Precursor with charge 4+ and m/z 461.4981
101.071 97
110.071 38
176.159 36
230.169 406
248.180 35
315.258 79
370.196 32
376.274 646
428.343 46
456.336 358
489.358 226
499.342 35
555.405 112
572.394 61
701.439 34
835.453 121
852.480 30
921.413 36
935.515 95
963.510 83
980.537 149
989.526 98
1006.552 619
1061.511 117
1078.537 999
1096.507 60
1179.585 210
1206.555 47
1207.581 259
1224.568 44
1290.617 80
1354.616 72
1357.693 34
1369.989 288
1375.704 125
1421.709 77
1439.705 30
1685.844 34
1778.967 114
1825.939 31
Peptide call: no reliable match

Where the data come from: Sample origin: Nematostella vectensis. Conditions of this sample: material: decellularized mesoglea (extracellular matrix). Enzyme used for proteolysis: trypsin. The measurements were made on Q Exactive.